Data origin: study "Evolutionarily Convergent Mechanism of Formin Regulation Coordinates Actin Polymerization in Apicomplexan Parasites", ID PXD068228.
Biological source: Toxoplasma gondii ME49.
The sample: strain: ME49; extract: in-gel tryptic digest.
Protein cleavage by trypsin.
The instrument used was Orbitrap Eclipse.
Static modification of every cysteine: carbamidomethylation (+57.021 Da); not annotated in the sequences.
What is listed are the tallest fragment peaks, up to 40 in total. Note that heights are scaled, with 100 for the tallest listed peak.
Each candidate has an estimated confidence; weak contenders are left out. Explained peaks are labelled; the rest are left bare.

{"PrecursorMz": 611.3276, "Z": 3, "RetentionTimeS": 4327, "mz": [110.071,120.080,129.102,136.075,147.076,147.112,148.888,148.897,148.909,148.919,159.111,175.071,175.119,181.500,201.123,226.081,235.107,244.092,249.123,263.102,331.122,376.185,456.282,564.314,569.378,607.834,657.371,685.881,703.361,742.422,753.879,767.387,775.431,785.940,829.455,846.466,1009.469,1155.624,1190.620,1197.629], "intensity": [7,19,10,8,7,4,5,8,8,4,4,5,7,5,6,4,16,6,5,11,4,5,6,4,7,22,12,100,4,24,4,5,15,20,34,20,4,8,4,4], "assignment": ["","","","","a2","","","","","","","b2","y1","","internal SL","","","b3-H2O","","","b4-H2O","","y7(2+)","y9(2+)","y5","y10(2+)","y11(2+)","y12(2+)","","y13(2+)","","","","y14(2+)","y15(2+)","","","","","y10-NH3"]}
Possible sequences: {"SSSSLGVSSEWRPLLAR": "99%"}
Elemental formula: C79H130N24O26
Share of listed intensity explained: 59%
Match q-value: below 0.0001
Neutral mass: 1830.961 Da
Residues whose order the peaks leave open: S9-E10, W11-R12, P13-A16